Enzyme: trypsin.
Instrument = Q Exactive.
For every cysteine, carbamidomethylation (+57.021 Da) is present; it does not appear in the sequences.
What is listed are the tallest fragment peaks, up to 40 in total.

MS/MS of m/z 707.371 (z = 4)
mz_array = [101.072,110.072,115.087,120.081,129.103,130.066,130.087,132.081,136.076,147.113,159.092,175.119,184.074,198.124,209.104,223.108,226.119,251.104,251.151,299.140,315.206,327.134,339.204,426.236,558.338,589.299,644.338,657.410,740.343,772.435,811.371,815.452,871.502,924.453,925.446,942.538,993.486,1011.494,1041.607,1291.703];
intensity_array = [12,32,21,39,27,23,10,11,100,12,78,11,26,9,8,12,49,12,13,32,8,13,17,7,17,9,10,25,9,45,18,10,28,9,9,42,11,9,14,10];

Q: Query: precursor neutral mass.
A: Taking the proton mass 1.00728 off the m/z and then multiplying by 4 gives 2825.455 Da.

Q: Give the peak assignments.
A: 147.11 -> y(1), 315.21 -> y(3), 558.34 -> y(5), 657.41 -> y(6), 772.44 -> y(7), 871.50 -> y(8), 942.54 -> y(9), 1041.61 -> y(10), 1291.70 -> y(12), 815.45 -> y(15)^2, 327.13 -> b(2), 740.34 -> b(5), 811.37 -> b(6), 924.45 -> b(7), 1011.49 -> b(8), 129.10 -> y(1)-H2O, 130.09 -> y(1)-NH3, 993.49 -> b(8)-H2O, 299.14 -> a(2), 198.12 -> int PQ-CO, 209.10 -> int HA, 223.11 -> int SY-CO, 226.12 -> int PQ, 251.10 -> int SY, 339.20 -> int PQL, 426.24 -> int PQLS, 589.30 -> int PQLSY, 101.07 -> imm(Q), 110.07 -> imm(H), 136.08 -> imm(Y), 159.09 -> imm(W)

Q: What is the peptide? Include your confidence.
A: YYLYHALSWPQLSYVAVDVSRPAK (confidence 0.99)

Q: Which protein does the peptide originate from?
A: N-acetyltransferase complex ARD1 subunit (NCU08944, V5IM13), residues 30 to 53.

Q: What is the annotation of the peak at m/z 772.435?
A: That's y(7) at m/z 772.435, in other words the last 7 residues (DVSRPAK), charge 1+.

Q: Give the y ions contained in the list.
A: y1, y3, y5, y6, y7, y8, y9, y10, y12 and y15.

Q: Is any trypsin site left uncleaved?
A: Zero.